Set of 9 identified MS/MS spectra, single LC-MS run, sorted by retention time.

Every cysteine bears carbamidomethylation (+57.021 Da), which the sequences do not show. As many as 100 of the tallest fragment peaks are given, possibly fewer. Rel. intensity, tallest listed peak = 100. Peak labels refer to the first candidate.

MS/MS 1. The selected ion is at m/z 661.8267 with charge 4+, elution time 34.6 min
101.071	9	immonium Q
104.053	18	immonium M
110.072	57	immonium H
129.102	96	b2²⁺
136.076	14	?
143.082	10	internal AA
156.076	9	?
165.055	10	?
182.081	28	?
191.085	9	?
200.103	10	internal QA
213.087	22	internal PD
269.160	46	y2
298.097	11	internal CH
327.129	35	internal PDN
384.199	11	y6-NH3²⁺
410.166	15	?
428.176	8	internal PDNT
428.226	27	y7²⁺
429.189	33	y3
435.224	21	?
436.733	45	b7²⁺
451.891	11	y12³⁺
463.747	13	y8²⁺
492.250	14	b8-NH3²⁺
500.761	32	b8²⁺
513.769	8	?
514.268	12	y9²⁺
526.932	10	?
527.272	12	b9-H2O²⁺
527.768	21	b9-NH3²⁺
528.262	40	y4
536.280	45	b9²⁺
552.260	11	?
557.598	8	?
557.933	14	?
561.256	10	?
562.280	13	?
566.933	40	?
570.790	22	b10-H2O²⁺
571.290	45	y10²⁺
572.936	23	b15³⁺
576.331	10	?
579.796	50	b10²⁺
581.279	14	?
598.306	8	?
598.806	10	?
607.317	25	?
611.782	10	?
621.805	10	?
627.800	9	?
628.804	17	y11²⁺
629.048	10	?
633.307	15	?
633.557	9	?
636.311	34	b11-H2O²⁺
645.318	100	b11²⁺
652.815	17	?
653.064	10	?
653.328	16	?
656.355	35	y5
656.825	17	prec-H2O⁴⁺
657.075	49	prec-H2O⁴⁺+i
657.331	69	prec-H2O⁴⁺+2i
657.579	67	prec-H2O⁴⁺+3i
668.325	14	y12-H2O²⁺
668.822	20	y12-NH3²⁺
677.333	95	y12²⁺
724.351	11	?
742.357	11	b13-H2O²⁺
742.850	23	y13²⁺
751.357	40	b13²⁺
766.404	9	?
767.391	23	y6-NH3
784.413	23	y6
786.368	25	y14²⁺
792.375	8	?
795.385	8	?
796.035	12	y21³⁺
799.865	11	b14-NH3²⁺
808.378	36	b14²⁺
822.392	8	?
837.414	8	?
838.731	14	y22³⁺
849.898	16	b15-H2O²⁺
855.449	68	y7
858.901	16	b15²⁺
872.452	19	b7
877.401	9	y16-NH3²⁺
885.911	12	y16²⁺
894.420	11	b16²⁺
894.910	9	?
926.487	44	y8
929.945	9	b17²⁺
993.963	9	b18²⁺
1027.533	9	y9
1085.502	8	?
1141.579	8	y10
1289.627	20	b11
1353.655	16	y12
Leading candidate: KKERNTDQASMPDNTAAQKVCHL selected as M+2
ID confidence: very strong, 99%
Next best: none
Matched intensity: 79%; Bond coverage: 17 of 22; Organism: Homo sapiens

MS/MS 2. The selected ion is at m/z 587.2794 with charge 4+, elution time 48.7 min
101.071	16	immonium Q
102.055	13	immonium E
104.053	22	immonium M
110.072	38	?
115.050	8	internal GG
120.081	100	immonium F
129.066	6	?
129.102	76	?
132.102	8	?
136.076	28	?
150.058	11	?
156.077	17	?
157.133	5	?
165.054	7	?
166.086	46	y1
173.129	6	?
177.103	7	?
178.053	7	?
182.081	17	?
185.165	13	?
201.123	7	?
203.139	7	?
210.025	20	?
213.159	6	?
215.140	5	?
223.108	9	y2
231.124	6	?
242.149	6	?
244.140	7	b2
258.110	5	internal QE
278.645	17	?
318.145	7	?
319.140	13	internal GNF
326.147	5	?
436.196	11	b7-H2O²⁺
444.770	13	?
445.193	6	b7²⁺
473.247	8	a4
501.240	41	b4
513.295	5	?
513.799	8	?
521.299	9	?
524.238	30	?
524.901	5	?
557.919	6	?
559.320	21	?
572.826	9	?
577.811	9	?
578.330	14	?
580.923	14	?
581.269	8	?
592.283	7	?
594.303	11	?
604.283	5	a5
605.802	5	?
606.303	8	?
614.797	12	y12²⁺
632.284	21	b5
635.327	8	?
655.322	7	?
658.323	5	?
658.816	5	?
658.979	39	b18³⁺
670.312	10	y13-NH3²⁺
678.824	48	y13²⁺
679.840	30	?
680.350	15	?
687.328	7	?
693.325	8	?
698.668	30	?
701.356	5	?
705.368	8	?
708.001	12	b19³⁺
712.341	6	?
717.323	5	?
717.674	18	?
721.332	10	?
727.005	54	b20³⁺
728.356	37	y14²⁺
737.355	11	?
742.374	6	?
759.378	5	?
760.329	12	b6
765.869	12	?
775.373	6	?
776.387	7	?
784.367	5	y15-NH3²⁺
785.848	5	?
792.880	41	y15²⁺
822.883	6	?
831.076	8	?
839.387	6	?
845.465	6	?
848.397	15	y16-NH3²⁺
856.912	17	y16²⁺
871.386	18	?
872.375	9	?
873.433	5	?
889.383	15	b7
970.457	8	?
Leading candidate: SRQEMQEVQSSRSGRGGNFGF selected as M+2
ID confidence: very strong, 99%
Next best: none
Matched intensity: 45%; Bond coverage: 10 of 20; Organism: Homo sapiens

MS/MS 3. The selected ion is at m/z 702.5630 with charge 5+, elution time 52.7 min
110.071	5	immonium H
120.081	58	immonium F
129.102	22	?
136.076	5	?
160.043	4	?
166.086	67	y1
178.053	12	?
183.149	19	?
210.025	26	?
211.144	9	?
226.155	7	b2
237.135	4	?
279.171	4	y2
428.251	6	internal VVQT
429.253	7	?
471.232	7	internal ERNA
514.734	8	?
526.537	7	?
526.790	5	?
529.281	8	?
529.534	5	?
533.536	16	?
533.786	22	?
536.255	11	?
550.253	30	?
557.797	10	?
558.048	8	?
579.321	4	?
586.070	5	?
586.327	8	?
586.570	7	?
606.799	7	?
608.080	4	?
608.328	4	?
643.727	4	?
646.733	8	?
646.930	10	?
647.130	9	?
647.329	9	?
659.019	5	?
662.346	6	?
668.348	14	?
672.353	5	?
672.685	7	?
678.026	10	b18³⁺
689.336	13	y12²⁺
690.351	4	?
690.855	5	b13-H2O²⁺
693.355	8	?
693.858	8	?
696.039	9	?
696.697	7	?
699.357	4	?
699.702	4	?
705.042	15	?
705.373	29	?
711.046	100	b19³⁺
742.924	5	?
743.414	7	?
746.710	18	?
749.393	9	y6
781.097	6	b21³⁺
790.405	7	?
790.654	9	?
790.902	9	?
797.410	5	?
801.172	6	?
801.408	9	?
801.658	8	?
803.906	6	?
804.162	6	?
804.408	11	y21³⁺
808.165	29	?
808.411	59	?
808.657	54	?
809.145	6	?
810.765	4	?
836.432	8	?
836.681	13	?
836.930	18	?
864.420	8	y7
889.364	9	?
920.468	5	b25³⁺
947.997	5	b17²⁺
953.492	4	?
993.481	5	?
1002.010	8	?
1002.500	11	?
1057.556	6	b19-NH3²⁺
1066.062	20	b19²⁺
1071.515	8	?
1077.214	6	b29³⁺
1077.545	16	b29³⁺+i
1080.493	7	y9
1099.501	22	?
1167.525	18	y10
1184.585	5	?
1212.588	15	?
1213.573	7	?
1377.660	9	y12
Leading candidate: KPSNKVVQTDETARKPDHVPISSEDERNAIF selected as M+1
ID confidence: strong, 90%
Next best: none
Matched intensity: 33%; Bond coverage: 11 of 30; Organism: Homo sapiens

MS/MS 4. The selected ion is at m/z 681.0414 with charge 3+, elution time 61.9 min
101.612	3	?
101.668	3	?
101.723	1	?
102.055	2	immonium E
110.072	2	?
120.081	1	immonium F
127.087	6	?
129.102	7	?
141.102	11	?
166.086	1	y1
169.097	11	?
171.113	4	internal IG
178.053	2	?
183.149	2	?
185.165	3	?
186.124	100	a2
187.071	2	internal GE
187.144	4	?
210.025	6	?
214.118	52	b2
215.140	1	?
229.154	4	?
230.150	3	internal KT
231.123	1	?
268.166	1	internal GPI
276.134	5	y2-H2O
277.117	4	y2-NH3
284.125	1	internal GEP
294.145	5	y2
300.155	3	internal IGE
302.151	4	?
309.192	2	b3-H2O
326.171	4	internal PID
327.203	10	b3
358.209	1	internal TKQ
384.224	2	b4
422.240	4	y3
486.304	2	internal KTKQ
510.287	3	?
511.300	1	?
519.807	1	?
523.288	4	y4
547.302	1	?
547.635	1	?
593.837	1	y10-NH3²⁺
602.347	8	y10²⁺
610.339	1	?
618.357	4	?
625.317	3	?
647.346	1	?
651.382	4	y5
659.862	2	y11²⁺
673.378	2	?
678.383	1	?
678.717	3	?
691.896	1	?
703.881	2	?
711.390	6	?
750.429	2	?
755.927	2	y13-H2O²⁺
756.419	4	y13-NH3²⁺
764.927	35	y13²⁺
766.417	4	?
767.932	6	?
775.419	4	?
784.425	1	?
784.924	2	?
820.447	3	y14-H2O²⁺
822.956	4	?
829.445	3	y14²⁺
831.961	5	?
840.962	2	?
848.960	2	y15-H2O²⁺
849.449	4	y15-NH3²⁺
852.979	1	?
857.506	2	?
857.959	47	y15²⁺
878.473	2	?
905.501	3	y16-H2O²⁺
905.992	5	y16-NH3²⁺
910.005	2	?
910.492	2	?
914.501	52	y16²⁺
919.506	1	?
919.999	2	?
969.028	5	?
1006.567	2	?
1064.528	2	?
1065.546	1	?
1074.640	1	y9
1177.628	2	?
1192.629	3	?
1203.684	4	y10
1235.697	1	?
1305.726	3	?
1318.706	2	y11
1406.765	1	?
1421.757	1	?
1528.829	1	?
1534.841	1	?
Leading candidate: NVIGEPIDERGPIKTKQF
ID confidence: very strong, 99%
Next best: none
Matched intensity: 70%; Bond coverage: 12 of 17; Organism: Homo sapiens

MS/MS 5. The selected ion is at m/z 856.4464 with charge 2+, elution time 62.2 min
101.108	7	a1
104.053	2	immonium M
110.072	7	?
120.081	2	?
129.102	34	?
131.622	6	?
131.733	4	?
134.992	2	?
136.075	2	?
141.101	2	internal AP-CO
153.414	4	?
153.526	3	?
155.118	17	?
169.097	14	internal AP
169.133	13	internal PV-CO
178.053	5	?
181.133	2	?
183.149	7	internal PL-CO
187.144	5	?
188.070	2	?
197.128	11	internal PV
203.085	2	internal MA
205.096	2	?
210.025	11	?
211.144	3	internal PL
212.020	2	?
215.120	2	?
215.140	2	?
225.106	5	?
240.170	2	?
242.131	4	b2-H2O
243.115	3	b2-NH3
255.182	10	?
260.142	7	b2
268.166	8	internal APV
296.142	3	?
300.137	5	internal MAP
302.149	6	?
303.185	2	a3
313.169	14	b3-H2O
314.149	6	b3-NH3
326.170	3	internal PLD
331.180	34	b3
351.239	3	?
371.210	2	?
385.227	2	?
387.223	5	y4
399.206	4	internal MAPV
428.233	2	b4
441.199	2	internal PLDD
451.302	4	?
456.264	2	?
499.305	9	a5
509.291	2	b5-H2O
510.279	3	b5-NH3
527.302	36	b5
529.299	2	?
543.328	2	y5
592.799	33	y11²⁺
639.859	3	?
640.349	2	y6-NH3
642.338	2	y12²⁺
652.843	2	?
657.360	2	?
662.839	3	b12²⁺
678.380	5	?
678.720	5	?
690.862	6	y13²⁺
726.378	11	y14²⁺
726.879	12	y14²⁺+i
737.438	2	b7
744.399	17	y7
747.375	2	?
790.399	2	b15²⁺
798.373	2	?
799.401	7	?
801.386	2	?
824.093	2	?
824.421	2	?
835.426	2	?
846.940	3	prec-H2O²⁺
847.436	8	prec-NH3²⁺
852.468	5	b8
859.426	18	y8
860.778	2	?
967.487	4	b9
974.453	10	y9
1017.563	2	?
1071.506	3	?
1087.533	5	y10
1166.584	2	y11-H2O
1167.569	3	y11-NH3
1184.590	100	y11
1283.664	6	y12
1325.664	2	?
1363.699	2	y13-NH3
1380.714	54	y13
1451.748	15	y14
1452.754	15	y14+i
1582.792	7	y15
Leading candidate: KMAPVPLDDSNRPASL selected as M+1
ID confidence: very strong, 99%
Next best: none
Matched intensity: 74%; Bond coverage: 12 of 15; Organism: Homo sapiens

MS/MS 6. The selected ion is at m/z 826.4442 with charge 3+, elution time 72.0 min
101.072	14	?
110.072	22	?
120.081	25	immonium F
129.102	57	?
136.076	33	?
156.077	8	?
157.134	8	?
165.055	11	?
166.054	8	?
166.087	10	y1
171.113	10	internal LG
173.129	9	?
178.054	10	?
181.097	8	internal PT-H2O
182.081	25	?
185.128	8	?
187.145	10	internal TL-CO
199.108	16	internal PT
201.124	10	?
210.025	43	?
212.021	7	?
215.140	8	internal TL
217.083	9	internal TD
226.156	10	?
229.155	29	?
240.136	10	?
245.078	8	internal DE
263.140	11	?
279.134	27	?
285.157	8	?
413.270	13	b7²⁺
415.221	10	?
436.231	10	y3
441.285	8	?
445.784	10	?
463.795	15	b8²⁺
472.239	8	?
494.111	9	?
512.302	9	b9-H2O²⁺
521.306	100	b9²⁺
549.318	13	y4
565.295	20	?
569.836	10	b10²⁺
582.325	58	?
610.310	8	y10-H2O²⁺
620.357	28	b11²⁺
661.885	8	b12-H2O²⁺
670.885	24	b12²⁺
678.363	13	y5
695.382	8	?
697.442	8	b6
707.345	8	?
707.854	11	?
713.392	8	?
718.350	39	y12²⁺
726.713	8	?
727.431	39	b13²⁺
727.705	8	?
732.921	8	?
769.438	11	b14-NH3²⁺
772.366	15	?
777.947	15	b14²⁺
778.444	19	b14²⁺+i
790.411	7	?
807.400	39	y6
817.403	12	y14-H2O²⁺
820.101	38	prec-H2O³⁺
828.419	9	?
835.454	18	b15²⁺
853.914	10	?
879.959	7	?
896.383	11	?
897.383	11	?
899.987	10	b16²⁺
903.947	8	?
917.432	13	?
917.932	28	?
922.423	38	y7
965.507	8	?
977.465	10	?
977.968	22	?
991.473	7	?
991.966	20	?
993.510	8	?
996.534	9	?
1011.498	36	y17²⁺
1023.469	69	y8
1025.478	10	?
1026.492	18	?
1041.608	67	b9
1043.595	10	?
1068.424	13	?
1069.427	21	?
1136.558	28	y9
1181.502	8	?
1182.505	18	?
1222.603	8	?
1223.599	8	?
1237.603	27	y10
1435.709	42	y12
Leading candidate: KRLGIEKTDPTTLTDEEINRF selected as M+1
ID confidence: very strong, 99%
Next best: none
Matched intensity: 51%; Bond coverage: 15 of 20; Organism: Homo sapiens

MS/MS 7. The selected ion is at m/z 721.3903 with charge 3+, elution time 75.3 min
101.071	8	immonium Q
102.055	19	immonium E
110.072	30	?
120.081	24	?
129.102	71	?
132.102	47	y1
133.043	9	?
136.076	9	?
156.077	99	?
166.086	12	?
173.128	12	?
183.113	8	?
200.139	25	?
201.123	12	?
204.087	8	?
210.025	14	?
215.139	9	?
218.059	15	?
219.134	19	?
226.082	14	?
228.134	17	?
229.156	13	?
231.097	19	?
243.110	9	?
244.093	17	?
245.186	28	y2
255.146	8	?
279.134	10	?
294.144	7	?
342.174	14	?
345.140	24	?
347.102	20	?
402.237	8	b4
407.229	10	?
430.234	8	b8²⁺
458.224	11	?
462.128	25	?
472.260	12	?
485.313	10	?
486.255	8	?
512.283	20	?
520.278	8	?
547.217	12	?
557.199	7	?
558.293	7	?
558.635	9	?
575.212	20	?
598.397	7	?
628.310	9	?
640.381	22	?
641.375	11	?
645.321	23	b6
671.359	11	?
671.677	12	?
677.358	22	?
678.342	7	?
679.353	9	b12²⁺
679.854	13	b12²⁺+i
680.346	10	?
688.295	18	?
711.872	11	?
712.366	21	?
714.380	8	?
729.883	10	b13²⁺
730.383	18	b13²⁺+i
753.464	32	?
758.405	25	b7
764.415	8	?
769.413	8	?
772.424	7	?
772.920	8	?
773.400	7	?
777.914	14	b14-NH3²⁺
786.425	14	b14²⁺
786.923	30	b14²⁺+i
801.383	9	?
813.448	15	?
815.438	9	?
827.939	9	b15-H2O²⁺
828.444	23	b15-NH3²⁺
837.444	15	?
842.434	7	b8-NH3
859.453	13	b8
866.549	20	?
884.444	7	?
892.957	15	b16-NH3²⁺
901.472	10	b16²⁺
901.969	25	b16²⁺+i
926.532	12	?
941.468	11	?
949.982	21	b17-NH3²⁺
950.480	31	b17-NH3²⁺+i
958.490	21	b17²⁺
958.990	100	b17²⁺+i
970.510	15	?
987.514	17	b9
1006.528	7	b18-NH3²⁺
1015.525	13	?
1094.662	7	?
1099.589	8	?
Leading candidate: KSSVNELTQKNQTLTENLL selected as M+2
ID confidence: strong, 90%
Next best: KSSVNELTQKNQTLTEN(deam)LL selected as M+1 [very weak, 5%]
The 1 Da shift has two readings: isotope or deamidation.
Matched intensity: 34%; Bond coverage: 11 of 18; Organism: Homo sapiens

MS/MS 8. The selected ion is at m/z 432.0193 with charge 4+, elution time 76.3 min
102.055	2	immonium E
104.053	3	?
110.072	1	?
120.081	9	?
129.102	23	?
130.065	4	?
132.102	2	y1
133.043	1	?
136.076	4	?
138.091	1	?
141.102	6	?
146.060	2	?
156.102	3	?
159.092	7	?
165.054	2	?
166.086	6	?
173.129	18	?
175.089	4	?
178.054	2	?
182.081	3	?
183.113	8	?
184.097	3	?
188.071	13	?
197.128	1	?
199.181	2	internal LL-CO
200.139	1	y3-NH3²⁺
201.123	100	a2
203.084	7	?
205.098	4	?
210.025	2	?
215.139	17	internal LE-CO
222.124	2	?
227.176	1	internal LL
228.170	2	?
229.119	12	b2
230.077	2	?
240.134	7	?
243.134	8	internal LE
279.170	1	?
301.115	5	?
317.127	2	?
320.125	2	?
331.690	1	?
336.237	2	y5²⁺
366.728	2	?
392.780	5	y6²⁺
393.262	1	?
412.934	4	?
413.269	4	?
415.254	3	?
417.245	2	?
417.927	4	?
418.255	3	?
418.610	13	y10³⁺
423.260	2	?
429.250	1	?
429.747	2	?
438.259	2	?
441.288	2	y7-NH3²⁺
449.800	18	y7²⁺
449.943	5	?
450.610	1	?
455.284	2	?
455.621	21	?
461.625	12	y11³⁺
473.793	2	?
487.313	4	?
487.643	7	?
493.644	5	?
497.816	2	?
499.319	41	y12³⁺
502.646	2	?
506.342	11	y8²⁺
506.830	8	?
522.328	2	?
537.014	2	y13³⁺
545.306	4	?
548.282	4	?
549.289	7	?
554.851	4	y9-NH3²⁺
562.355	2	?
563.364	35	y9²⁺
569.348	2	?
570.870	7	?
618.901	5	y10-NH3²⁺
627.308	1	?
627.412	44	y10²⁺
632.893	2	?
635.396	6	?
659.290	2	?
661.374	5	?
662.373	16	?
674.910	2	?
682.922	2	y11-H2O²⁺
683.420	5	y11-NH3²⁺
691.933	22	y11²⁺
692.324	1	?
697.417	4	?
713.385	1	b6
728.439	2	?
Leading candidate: DLLEKNINIVRKRL selected as M+1
ID confidence: very strong, 99%
Next best: none
Matched intensity: 54%; Bond coverage: 10 of 13; Organism: Homo sapiens

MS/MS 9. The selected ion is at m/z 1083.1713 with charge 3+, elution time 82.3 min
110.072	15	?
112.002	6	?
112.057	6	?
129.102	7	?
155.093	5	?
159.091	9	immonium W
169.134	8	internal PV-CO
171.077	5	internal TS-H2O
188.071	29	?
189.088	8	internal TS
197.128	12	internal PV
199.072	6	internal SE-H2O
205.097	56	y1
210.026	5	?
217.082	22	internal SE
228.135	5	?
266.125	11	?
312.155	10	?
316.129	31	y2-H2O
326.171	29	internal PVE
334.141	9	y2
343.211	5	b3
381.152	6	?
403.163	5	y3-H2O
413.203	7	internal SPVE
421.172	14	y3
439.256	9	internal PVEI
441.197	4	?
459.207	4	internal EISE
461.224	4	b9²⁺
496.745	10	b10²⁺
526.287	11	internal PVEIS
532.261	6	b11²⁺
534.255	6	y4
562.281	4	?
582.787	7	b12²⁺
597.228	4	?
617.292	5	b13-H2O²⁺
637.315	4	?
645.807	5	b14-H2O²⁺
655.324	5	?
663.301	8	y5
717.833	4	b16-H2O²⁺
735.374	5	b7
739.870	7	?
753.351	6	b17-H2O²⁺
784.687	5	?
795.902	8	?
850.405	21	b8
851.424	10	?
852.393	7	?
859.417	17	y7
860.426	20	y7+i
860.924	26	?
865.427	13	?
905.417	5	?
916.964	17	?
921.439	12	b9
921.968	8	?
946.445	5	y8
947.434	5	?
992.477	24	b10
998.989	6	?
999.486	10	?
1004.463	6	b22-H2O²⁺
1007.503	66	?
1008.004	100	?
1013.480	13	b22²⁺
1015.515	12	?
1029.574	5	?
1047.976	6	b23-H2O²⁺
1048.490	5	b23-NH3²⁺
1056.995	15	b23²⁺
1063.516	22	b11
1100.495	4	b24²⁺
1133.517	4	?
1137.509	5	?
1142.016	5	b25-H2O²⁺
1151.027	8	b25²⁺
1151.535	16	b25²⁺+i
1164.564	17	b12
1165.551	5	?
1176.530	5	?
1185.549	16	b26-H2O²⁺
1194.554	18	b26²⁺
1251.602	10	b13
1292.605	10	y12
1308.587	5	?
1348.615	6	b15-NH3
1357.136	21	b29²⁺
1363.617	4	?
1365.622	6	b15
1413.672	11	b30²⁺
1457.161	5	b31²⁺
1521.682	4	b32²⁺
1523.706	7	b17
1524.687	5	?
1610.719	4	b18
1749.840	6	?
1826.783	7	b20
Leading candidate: SVRGTSFDAAATSGGSASSEKASSTSPVEISEW selected as M+1
ID confidence: very strong, 99%
Next best: none
Matched intensity: 58%; Bond coverage: 23 of 32; Organism: Homo sapiens

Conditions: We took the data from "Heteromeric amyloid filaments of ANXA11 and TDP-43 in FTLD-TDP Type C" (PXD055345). The sample analysed here came from Homo sapiens. Sarkosyl-insoluble filaments, HFIP disassembly, urea, reduction/alkylation, chymotrypsin digestion, STAGE-tip fractionation (5-60% MeCN), nanoLC C18, Q Exactive Plus, DDA top15. Sample details: material: prefrontal cortex, sarkosyl-insoluble filament extract; clinical group: FTLD-TDP type C; extract: sarkosyl-insoluble, chymotrypsin digest; fraction: 3. The peptides come from proteins digested with chymotrypsin. Peptides were fragmented with HCD and the spectra were recorded on Q Exactive Plus.